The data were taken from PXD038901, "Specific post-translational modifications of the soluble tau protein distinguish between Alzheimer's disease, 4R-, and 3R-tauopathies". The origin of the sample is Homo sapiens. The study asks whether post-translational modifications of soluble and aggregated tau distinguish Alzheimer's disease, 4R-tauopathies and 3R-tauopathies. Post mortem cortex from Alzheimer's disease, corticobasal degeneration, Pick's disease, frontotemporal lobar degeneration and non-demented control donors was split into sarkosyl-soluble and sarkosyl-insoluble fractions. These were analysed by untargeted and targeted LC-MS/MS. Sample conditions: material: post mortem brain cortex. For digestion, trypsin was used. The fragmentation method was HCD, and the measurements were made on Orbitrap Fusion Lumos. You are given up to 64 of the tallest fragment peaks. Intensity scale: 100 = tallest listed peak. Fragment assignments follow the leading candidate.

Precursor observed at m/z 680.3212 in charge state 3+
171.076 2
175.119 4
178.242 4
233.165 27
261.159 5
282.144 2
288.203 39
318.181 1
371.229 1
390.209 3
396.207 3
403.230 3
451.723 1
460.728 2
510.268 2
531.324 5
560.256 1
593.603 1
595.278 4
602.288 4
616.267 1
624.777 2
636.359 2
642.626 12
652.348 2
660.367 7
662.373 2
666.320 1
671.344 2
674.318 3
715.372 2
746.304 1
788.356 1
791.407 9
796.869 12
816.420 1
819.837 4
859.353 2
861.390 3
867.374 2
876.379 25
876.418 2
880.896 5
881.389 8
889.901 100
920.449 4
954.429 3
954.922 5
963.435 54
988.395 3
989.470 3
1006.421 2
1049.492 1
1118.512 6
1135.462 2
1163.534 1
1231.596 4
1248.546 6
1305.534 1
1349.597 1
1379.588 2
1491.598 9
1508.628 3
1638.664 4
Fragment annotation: 175.119 = y1 | 233.165 = a2 | 261.159 = b2 | 288.203 = y2 | 318.181 = b3 | 396.207 = y6^2+ | 403.230 = y3 | 451.723 = y7-18^2+ | 460.728 = y7^2+ | 531.324 = y4 | 560.256 = b10^2+ | 593.603 = y15^3+ | 616.267 = b11-17^2+ | 624.777 = b11^2+ | 642.626 = y16^3+ | 660.367 = y5 | 674.318 = precursor-18^3+ | 746.304 = b13-17^2+ | 788.356 = y13-17^2+ | 791.407 = y6 | 796.869 = y13^2+ | 861.390 = y14^2+ | 867.374 = b15-18^2+ | 876.379 = b15^2+ | 876.418 = b8 | 880.896 = y15-18^2+ | 881.389 = y15-17^2+ | 889.901 = y15^2+ | 920.449 = y7 | 954.429 = y16-18^2+ | 954.922 = y16-17^2+ | 963.435 = y16^2+ | 1049.492 = y8 | 1163.534 = y9 | 1248.546 = b11 | 1349.597 = y11 | 1379.588 = b12 | 1491.598 = b13-17 | 1508.628 = b13
Peptide: LFGESRGENEEMEKDLR, 0.99
Modifications: none
Mass error: -0.4 ppm
Matched intensity: 85%
Bond coverage: 14 of 16
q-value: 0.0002
Protein: Laminin subunit alpha-2 (LAMA2, P24043)
Location: 1757-1773
Taxon: Homo sapiens
Stretches of unproven order: S5-R6, G7-E8